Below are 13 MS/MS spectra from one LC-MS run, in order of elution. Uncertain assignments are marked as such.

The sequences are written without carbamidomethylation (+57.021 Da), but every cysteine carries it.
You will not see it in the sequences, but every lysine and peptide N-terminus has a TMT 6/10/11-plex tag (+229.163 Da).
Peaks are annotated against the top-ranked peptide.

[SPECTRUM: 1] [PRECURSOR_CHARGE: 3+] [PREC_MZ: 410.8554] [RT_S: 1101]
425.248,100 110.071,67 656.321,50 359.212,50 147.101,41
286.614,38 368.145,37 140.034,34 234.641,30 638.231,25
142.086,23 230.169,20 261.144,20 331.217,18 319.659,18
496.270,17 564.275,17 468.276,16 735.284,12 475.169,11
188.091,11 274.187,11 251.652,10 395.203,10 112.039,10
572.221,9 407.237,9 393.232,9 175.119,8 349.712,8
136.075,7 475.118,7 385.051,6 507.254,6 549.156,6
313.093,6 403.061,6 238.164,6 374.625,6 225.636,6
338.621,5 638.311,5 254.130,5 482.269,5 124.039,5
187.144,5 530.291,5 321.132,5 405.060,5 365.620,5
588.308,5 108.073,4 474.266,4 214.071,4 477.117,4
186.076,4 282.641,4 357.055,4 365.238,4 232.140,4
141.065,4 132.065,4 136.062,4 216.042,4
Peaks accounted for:
m/z 475.169: y_3
m/z 638.231: y_4
m/z 735.284: y_5
m/z 368.145: y_5²⁺
m/z 359.212: b_1
m/z 496.270: b_2
m/z 331.217: a_1
m/z 468.276: a_2
m/z 110.071: imm H
m/z 136.075: imm Y
m/z 216.042: imm Y(ph)
m/z 230.169: whole tag
Top candidate: EHPYGRY(+79.97) (70%); else EHPY(+79.97)GRY (25%)
Same sequence; the site is what is uncertain.
Measured neutral mass: 1229.544 Da

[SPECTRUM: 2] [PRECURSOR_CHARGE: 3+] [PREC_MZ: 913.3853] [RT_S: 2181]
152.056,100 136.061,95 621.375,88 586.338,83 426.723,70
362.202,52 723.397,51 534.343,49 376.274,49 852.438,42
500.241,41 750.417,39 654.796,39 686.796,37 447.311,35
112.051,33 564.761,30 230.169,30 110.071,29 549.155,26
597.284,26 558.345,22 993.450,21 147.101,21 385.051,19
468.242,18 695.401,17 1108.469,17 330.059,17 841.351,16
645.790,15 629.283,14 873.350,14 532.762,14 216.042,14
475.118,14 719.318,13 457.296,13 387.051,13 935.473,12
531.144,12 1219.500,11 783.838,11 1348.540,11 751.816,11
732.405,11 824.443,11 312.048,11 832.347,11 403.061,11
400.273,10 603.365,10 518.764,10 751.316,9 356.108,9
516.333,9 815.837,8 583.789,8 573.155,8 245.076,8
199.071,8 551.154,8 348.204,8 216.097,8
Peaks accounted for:
m/z 376.274: y_1
m/z 447.311: y_2
m/z 534.343: y_3
m/z 621.375: y_4
m/z 750.417: y_5
m/z 993.450: y_6
m/z 1108.469: y_7
m/z 400.273: b_2
m/z 457.296: b_3
m/z 586.338: b_4
m/z 723.397: b_5
m/z 362.202: b_5²⁺
m/z 852.438: b_6
m/z 426.723: b_6²⁺
m/z 500.241: b_7²⁺
m/z 564.761: b_8²⁺
m/z 629.283: b_9²⁺
m/z 686.796: b_10²⁺
m/z 751.316: b_11²⁺
m/z 815.837: b_12²⁺
m/z 873.350: b_13²⁺
m/z 516.333: y_3-H2O
m/z 603.365: y_4-H2O
m/z 732.405: y_5-H2O
m/z 1219.500: y_8-H2O
m/z 1348.540: y_9-H2O
m/z 935.473: b_7-CH4SO
m/z 558.345: a_4
m/z 695.401: a_5
m/z 824.443: a_6
m/z 245.076: internal ED
m/z 110.071: imm H
m/z 216.042: imm Y(ph)
m/z 230.169: whole tag
m/z 751.816: b_11²⁺ isotope
Top candidate: GLGEHEM(+15.99)EEDEEDY(+79.97)ESSAK (99%)
Theoretical neutral mass: 2737.1356 Da | Error: -0.5 ppm | Cleavages seen: 17 of 18 | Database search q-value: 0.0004 | Protein match: Leucyl-cystinyl aminopeptidase (LNPEP, Q9UIQ6) | Location: 57-75 | Measured neutral mass: 2737.134 Da

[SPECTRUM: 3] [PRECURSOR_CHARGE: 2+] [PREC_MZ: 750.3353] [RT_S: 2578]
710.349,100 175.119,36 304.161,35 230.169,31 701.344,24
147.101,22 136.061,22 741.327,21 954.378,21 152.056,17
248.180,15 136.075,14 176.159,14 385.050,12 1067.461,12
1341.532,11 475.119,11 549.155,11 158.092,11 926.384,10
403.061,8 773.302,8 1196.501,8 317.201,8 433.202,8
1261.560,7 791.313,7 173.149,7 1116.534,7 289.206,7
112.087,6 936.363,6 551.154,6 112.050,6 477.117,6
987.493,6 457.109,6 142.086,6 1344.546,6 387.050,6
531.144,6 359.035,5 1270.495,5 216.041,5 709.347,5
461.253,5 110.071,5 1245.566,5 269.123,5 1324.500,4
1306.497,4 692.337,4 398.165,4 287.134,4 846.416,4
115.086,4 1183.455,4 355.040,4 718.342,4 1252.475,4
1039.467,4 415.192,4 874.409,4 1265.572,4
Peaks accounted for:
m/z 175.119: y_1
m/z 304.161: y_2
m/z 433.202: y_3
m/z 709.347: y_5
m/z 1183.455: y_9
m/z 317.201: b_1
m/z 461.253: b_3
m/z 791.313: b_5
m/z 954.378: b_6
m/z 1067.461: b_7
m/z 1196.501: b_8
m/z 158.092: y_1-NH3
m/z 287.134: y_2-NH3
m/z 415.192: y_3-H2O
m/z 773.302: b_5-H2O
m/z 936.363: b_6-H2O
m/z 289.206: a_1
m/z 926.384: a_6
m/z 1039.467: a_7
m/z 701.344: precursor-H3PO4²⁺
m/z 741.327: precursor-H2O²⁺
m/z 475.119: internal GSY(+79.97)S
m/z 112.087: imm R-NH3
m/z 136.075: imm Y
m/z 216.041: imm Y(ph)
m/z 230.169: whole tag
Top candidate: SGSY(+79.97)SYLEER (99%)
Theoretical neutral mass: 1498.6544 Da | Error: +1.1 ppm | Cleavages seen: 7 of 9 | Protein match: Protein phosphatase 1 regulatory subunit 12A (PPP1R12A, O14974) | Location: 908-917 | Measured neutral mass: 1498.656 Da

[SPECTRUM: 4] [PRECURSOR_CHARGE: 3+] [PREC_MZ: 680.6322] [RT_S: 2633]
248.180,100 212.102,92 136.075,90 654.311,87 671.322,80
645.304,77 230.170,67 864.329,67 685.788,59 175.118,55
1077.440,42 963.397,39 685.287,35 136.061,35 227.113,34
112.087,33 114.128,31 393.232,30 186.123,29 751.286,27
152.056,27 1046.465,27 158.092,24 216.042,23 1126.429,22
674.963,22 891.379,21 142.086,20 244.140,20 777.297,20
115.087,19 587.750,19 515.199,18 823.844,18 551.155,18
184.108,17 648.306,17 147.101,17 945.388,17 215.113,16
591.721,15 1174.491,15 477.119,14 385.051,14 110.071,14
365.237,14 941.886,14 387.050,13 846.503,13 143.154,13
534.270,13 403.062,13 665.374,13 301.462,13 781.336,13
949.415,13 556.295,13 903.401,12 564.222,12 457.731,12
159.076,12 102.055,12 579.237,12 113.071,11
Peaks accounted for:
m/z 175.118: y_1
m/z 515.199: y_9²⁺
m/z 1126.429: y_10
m/z 685.287: y_12²⁺
m/z 393.232: b_1
m/z 556.295: b_2
m/z 671.322: b_3
m/z 457.731: b_5²⁺
m/z 158.092: y_1-NH3
m/z 215.113: y_2-NH3
m/z 365.237: a_1
m/z 212.102: internal PGG
m/z 112.087: imm R-NH3
m/z 136.075: imm Y
m/z 216.042: imm Y(ph)
m/z 230.170: whole tag
Top candidate: YYDSRPGGY(+79.97)GYGYGR (55%); else YYDSRPGGYGY(+79.97)GYGR (25%); else YYDSRPGGYGYGY(+79.97)GR (5%)
Same sequence; the site is what is uncertain.
Protein match: RNA-binding protein 3 (RBM3, P98179) | Location: 117-131 | Measured neutral mass: 2038.875 Da

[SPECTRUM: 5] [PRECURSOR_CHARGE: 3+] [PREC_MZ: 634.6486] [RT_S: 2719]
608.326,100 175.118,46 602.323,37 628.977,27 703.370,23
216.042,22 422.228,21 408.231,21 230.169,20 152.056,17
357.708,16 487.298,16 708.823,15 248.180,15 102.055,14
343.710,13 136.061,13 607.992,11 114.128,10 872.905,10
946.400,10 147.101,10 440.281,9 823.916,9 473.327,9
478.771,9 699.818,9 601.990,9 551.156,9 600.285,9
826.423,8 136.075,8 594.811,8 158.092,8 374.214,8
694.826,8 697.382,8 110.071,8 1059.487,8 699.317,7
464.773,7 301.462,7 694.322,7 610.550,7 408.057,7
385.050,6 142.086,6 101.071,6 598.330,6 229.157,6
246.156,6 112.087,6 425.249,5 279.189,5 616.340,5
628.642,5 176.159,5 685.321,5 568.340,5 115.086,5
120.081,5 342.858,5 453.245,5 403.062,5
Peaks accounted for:
m/z 175.118: y_1
m/z 246.156: y_2
m/z 374.214: y_3
m/z 487.298: y_4
m/z 616.340: y_5
m/z 703.370: y_6
m/z 946.400: y_7
m/z 1059.487: y_8
m/z 229.157: b_2²⁺
m/z 357.708: b_4²⁺
m/z 422.228: b_5²⁺
m/z 478.771: b_6²⁺
m/z 600.285: b_7²⁺
m/z 158.092: y_1-NH3
m/z 598.330: y_5-H2O
m/z 440.281: b_2-NH3
m/z 568.340: b_3-NH3
m/z 697.382: b_4-NH3
m/z 826.423: b_5-NH3
m/z 699.317: b_9-H2O²⁺
m/z 601.990: precursor-H3PO4³⁺
m/z 628.642: precursor-H2O³⁺
m/z 628.977: precursor-NH3³⁺
m/z 101.071: imm Q
m/z 102.055: imm E
m/z 112.087: imm R-NH3
m/z 136.075: imm Y
m/z 216.042: imm Y(ph)
m/z 230.169: whole tag
m/z 699.818: b_9-H2O²⁺ isotope
Top candidate: ARQEELY(+79.97)SELQAR (99%)
Theoretical neutral mass: 1900.9247 Da | Error: -0.4 ppm | Cleavages seen: 10 of 12 | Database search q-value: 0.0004 | Protein match: Plectin (PLEC, Q15149) | Location: 3356-3368 | Measured neutral mass: 1900.924 Da

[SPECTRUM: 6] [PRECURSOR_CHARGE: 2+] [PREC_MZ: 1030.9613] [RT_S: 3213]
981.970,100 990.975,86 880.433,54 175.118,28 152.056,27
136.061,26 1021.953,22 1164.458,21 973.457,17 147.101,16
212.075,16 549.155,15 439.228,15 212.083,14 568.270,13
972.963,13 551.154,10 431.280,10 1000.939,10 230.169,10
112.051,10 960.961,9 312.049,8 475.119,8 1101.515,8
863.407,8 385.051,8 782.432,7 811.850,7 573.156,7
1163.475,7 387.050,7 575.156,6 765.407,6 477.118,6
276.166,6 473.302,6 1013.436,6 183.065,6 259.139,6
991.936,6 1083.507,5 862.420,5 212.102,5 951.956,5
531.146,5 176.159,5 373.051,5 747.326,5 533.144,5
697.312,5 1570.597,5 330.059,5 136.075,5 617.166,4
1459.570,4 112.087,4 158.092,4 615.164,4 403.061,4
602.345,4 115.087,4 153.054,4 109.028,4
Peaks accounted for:
m/z 175.118: y_1
m/z 276.166: y_2
m/z 439.228: y_3
m/z 568.270: y_4
m/z 697.312: y_5
m/z 1459.570: y_10
m/z 473.302: b_2
m/z 602.345: b_3
m/z 765.407: b_4
m/z 880.433: b_5
m/z 747.326: b_9²⁺
m/z 811.850: b_10²⁺
m/z 158.092: y_1-NH3
m/z 259.139: y_2-NH3
m/z 1163.475: y_8-H2O
m/z 1164.458: y_8-NH3
m/z 1570.597: y_11-H2O
m/z 862.420: b_5-H2O
m/z 863.407: b_5-NH3
m/z 981.970: precursor-H3PO4²⁺
m/z 1021.953: precursor-H2O²⁺
m/z 112.087: imm R-NH3
m/z 136.075: imm Y
m/z 230.169: whole tag
Top candidate: SREYDQLY(+79.97)EEYTR (99%)
Theoretical neutral mass: 2059.9091 Da | Error: -0.5 ppm | Cleavages seen: 9 of 12 | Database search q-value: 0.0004 | Protein match: Phosphatidylinositol 3-kinase regulatory subunit beta (PIK3R2, O00459) | Location: 457-469 | Measured neutral mass: 2059.908 Da

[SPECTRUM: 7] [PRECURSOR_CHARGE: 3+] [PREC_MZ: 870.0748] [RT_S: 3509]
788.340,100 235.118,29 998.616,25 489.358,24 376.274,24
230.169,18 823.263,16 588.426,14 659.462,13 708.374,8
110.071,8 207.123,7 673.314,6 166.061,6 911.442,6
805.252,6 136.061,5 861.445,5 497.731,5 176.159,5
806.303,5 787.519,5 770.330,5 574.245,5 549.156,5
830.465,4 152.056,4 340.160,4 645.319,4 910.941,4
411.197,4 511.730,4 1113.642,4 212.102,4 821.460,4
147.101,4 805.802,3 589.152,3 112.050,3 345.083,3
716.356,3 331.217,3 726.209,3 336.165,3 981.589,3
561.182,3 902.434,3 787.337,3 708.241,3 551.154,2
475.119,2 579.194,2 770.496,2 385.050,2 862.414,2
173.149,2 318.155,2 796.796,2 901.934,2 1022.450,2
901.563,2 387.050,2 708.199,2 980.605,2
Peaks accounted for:
m/z 376.274: y_1
m/z 489.358: y_2
m/z 588.426: y_3
m/z 659.462: y_4
m/z 787.519: y_5
m/z 901.563: y_6
m/z 998.616: y_7
m/z 1113.642: y_8
m/z 862.414: y_12²⁺
m/z 910.941: y_13²⁺
m/z 331.217: b_1
m/z 574.245: b_2
m/z 673.314: b_3
m/z 788.340: b_4
m/z 1022.450: b_6
m/z 511.730: b_6²⁺
m/z 805.802: b_10²⁺
m/z 770.496: y_5-NH3
m/z 981.589: y_7-NH3
m/z 901.934: y_13-H2O²⁺
m/z 902.434: y_13-NH3²⁺
m/z 770.330: b_4-H2O
m/z 796.796: b_10-H2O²⁺
m/z 645.319: a_3
m/z 207.123: internal PH-CO
m/z 212.102: internal PN
m/z 235.118: internal PH
m/z 318.155: internal PHT-H2O
m/z 336.165: internal PHT
m/z 340.160: internal PNQ
m/z 345.083: internal TY(+79.97)
m/z 411.197: internal PNQA
m/z 579.194: internal PHTY(+79.97)
m/z 589.152: internal TY(+79.97)ED
m/z 708.241: internal PHTY(+79.97)E
m/z 823.263: internal PHTY(+79.97)ED
m/z 110.071: imm H
m/z 230.169: whole tag
m/z 806.303: b_10²⁺ isotope
m/z 911.442: y_13²⁺ isotope
Top candidate: TY(+79.97)VDPHTY(+79.97)EDPNQAVLK (95%)
Theoretical neutral mass: 2607.2065 Da | Error: -1.5 ppm | Cleavages seen: 14 of 16 | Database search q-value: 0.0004 | Protein match: Ephrin type-A receptor 2 (EPHA2, P29317) | Location: 587-603 | Measured neutral mass: 2607.203 Da

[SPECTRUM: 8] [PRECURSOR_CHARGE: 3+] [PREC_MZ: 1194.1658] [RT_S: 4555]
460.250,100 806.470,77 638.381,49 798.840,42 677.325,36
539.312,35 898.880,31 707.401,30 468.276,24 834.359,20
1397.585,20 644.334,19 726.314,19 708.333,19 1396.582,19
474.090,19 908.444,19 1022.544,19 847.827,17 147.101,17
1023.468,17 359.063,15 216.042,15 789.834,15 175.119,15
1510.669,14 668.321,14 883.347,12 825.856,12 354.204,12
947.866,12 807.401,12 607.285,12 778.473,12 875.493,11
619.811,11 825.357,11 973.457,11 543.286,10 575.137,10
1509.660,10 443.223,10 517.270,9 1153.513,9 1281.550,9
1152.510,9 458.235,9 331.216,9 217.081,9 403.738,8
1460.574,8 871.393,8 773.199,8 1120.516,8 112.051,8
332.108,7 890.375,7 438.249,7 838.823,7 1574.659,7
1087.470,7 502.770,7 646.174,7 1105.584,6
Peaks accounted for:
m/z 175.119: y_1
m/z 460.250: y_4
m/z 607.285: y_5
m/z 708.333: y_6
m/z 871.393: y_7
m/z 1087.470: y_9
m/z 1460.574: y_12
m/z 331.216: b_1
m/z 468.276: b_2
m/z 539.312: b_3
m/z 638.381: b_4
m/z 1120.516: b_8
m/z 726.314: b_11²⁺
m/z 847.827: b_12²⁺
m/z 883.347: b_13²⁺
m/z 947.866: b_14²⁺
m/z 443.223: y_4-NH3
m/z 543.286: y_5-CH4SO
m/z 644.334: y_6-CH4SO
m/z 807.401: y_7-CH4SO
m/z 908.444: y_8-CH4SO
m/z 1023.468: y_9-CH4SO
m/z 1152.510: y_10-CH4SO
m/z 1281.550: y_11-CH4SO
m/z 1396.582: y_12-CH4SO
m/z 1509.660: y_13-CH4SO
m/z 707.401: b_5-H3PO4
m/z 354.204: b_5-H3PO4²⁺
m/z 806.470: b_6-H3PO4
m/z 403.738: b_6-H3PO4²⁺
m/z 1022.544: b_8-H3PO4
m/z 619.811: b_10-H3PO4²⁺
m/z 677.325: b_11-H3PO4²⁺
m/z 798.840: b_12-H3PO4²⁺
m/z 838.823: b_12-H2O²⁺
m/z 834.359: b_13-H3PO4²⁺
m/z 898.880: b_14-H3PO4²⁺
m/z 217.081: internal SE
m/z 332.108: internal TDD
m/z 359.063: internal DY(+79.97)
m/z 474.090: internal DDY(+79.97)
m/z 575.137: internal TDDY(+79.97)
m/z 216.042: imm Y(ph)
m/z 1153.513: y_10-CH4SO isotope
m/z 1397.585: y_12-CH4SO isotope
m/z 1510.669: y_13-CH4SO isotope
Top candidate: THAVS(+79.97)VSETDDY(+79.97)AEIIDEEDTYTM(+15.99)PSTR (99%)
Theoretical neutral mass: 3579.4728 Da | Error: +0.8 ppm | Cleavages seen: 16 of 27 | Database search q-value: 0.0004 | Protein match: Focal adhesion kinase 1 (PTK2, Q05397) | Location: 386-413 | Measured neutral mass: 3579.476 Da

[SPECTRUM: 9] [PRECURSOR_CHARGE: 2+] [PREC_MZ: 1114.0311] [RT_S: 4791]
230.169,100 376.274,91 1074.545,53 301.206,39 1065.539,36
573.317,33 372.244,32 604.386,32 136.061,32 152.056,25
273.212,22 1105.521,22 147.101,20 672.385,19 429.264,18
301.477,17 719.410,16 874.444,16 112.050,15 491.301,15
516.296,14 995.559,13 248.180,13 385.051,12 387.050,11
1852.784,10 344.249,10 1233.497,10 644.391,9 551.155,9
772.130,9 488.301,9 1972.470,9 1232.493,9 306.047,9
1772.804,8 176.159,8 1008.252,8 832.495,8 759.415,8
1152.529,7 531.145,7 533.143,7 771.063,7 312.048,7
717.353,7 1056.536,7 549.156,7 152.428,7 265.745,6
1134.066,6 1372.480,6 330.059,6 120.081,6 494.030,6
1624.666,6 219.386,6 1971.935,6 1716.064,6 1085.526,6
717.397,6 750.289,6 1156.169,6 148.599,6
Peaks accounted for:
m/z 376.274: y_1
m/z 491.301: y_2
m/z 604.386: y_3
m/z 719.410: y_4
m/z 832.495: y_5
m/z 995.559: y_6
m/z 301.206: b_1
m/z 372.244: b_2
m/z 429.264: b_3
m/z 516.296: b_4
m/z 573.317: b_5
m/z 672.385: b_6
m/z 759.415: b_7
m/z 874.444: b_8
m/z 1232.493: b_10
m/z 273.212: a_1
m/z 344.249: a_2
m/z 488.301: a_4
m/z 644.391: a_6
m/z 1105.521: precursor-NH3²⁺
m/z 230.169: whole tag
m/z 1233.497: b_10 isotope
Top candidate: AAGSGVSDY(+79.97)DYLDLDK (98%)
Theoretical neutral mass: 2226.0499 Da | Error: -1.0 ppm | Cleavages seen: 14 of 15 | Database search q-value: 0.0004 | Protein match: E3 ubiquitin-protein ligase TRIM9 (TRIM9, Q9C026) | Location: 52-67 | Measured neutral mass: 2226.048 Da

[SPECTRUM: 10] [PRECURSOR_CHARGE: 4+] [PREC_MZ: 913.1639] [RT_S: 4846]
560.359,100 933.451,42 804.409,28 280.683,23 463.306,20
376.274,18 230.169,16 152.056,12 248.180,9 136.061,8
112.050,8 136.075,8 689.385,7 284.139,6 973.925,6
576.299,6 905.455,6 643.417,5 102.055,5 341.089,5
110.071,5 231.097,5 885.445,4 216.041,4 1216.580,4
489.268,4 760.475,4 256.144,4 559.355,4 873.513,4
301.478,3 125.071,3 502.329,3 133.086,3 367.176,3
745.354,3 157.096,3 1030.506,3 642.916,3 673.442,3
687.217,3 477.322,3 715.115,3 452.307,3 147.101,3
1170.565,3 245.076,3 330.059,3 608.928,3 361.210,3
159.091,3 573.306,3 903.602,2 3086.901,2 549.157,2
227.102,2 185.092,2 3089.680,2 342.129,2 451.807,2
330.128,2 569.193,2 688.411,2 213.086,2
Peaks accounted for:
m/z 376.274: y_1
m/z 463.306: y_2
m/z 560.359: y_3
m/z 280.683: y_3²⁺
m/z 673.442: y_4
m/z 760.475: y_5
m/z 361.210: b_1
m/z 489.268: b_2
m/z 576.299: b_3
m/z 689.385: b_4
m/z 804.409: b_5
m/z 933.451: b_6
m/z 1030.506: b_7
m/z 1216.580: b_8
m/z 905.455: a_6
m/z 157.096: internal PS-CO
m/z 185.092: internal PS
m/z 213.086: internal TE-H2O
m/z 227.102: internal EP
m/z 231.097: internal TE
m/z 245.076: internal DE
m/z 256.144: internal PW-CO
m/z 284.139: internal PW
m/z 341.089: internal PY(+79.97)
m/z 342.129: internal DEP
m/z 102.055: imm E
m/z 110.071: imm H
m/z 136.075: imm Y
m/z 159.091: imm W
m/z 216.041: imm Y(ph)
m/z 230.169: whole tag
Top candidate: MQSLDEPWTEEEGDGSDHPY(+79.97)YNSIPSK (50%); else MQSLDEPWTEEEGDGSDHPYY(+79.97)NSIPSK (35%)
Same sequence; the site is what is uncertain.
Protein match: SHC-transforming protein 3 (SHC3, Q92529) | Location: 322-348 | Measured neutral mass: 3648.626 Da

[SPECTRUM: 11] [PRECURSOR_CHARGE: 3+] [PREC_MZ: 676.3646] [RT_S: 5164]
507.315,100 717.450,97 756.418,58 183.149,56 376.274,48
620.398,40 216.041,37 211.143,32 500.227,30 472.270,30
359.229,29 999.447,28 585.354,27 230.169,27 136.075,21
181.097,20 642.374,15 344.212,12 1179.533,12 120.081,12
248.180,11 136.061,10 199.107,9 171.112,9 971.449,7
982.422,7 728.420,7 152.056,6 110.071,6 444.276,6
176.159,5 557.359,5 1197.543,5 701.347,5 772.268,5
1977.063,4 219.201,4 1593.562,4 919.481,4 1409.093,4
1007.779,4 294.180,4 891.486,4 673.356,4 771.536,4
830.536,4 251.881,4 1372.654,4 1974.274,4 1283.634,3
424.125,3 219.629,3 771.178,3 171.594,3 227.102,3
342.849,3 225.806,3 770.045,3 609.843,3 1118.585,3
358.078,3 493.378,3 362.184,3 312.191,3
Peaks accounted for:
m/z 376.274: y_1
m/z 507.315: y_2
m/z 620.398: y_3
m/z 717.450: y_4
m/z 359.229: y_4²⁺
m/z 830.536: y_5
m/z 344.212: b_1
m/z 472.270: b_2
m/z 585.354: b_3
m/z 642.374: b_4
m/z 756.418: b_5
m/z 999.447: b_6
m/z 1197.543: b_8
m/z 982.422: b_6-NH3
m/z 1179.533: b_8-H2O
m/z 444.276: a_2
m/z 557.359: a_3
m/z 728.420: a_5
m/z 971.449: a_6
m/z 171.112: internal LG
m/z 181.097: internal PT-H2O
m/z 183.149: internal LP-CO
m/z 199.107: internal PT
m/z 211.143: internal LP
m/z 294.180: internal PTL-H2O
m/z 312.191: internal PTL
m/z 358.078: internal NY(+79.97)
m/z 136.075: imm Y
m/z 216.041: imm Y(ph)
m/z 230.169: whole tag
Top candidate: NQLGNY(+79.97)PTLPLMK (99%)
Theoretical neutral mass: 2026.0728 Da | Error: -0.4 ppm | Cleavages seen: 11 of 12 | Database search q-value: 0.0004 | Protein match: SAM and SH3 domain-containing protein 1 (SASH1, O94885) | Location: 761-773 | Measured neutral mass: 2026.072 Da

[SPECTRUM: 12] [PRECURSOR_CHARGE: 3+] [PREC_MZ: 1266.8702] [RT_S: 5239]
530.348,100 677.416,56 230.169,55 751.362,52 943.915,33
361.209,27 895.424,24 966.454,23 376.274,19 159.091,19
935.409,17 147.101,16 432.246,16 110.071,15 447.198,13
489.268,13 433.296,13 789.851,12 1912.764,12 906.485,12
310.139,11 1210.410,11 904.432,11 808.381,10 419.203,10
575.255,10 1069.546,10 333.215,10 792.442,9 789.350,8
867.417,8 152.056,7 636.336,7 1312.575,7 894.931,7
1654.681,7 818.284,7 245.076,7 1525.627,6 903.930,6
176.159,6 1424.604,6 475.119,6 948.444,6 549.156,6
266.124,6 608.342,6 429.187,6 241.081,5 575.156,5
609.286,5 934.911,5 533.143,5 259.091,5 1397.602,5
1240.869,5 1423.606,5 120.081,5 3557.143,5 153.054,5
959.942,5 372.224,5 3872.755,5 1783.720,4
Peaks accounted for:
m/z 376.274: y_1
m/z 433.296: y_2
m/z 530.348: y_3
m/z 677.416: y_4
m/z 792.442: y_5
m/z 906.485: y_6
m/z 1069.546: y_7
m/z 1312.575: y_8
m/z 789.350: y_10²⁺
m/z 943.915: y_13²⁺
m/z 361.209: b_1
m/z 432.246: b_2
m/z 489.268: b_3
m/z 636.336: b_4
m/z 751.362: b_5
m/z 808.381: b_6
m/z 966.454: b_8
m/z 1654.681: b_13
m/z 1783.720: b_14
m/z 1912.764: b_15
m/z 1423.606: y_9-NH3
m/z 934.911: y_13-H2O²⁺
m/z 935.409: y_13-NH3²⁺
m/z 948.444: b_8-H2O
m/z 333.215: a_1
m/z 608.342: a_4
m/z 241.081: internal EE-H2O
m/z 245.076: internal DE
m/z 259.091: internal EE
m/z 266.124: internal HQ
m/z 310.139: internal PPD
m/z 447.198: internal PPDH
m/z 575.255: internal PPDHQ
m/z 818.284: internal PPDHQY(+79.97)
m/z 110.071: imm H
m/z 120.081: imm F
m/z 159.091: imm W
m/z 230.169: whole tag
m/z 789.851: y_10²⁺ isotope
m/z 1424.604: y_9-NH3 isotope
Top candidate: MAGFDGSAWDEEEEEPPDHQY(+79.97)YNDFPGK (95%)
Theoretical neutral mass: 3797.5911 Da | Error: -0.6 ppm | Cleavages seen: 19 of 27 | Protein match: SHC-transforming protein 1 (SHC1, P29353) | Location: 329-356 | Measured neutral mass: 3797.589 Da

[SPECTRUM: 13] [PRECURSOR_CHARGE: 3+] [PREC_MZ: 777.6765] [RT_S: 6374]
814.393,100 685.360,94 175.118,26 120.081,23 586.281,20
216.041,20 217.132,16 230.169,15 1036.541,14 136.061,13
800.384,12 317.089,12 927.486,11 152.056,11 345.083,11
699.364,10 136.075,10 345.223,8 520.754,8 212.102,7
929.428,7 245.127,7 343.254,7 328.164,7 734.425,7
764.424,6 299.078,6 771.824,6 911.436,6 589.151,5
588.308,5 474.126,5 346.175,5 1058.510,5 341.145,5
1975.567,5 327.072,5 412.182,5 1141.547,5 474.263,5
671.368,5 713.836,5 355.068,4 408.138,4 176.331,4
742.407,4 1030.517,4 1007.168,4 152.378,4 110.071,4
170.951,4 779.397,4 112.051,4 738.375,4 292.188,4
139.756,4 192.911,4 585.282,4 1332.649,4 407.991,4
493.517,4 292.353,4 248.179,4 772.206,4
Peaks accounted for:
m/z 175.118: y_1
m/z 345.223: y_3
m/z 474.263: y_4
m/z 588.308: y_5
m/z 685.360: y_6
m/z 800.384: y_7
m/z 929.428: y_8
m/z 343.254: b_1
m/z 586.281: b_2
m/z 699.364: b_3
m/z 814.393: b_4
m/z 911.436: b_5
m/z 1058.510: b_6
m/z 1141.547: b_7-H2O
m/z 671.368: a_3
m/z 1030.517: a_6
m/z 212.102: internal PN
m/z 217.132: internal PF-CO
m/z 245.127: internal PF
m/z 317.089: internal TY(+79.97)-CO
m/z 327.072: internal TY(+79.97)-H2O
m/z 328.164: internal PFT-H2O
m/z 341.145: internal PNE
m/z 345.083: internal TY(+79.97)
m/z 346.175: internal PFT
m/z 412.182: internal PNEA
m/z 474.126: internal TY(+79.97)E
m/z 589.151: internal TY(+79.97)ED
m/z 120.081: imm F
m/z 136.075: imm Y
m/z 216.041: imm Y(ph)
m/z 230.169: whole tag
Top candidate: IY(+79.97)IDPFTY(+79.97)EDPNEAVR (95%); else IY(+79.97)IDPFT(+79.97)YEDPNEAVR (5%)
Same sequence; the site is what is uncertain.
Theoretical neutral mass: 2330.0112 Da | Error: -1.5 ppm | Cleavages seen: 13 of 15 | Measured neutral mass: 2330.008 Da

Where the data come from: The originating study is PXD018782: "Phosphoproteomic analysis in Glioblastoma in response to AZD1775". Sample origin: Homo sapiens. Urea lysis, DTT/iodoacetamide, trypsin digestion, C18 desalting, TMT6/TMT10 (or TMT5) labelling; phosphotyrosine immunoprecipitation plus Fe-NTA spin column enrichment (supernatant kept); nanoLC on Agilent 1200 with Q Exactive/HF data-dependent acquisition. The digest was prepared with trypsin. The technique used to fragment the peptides was HCD.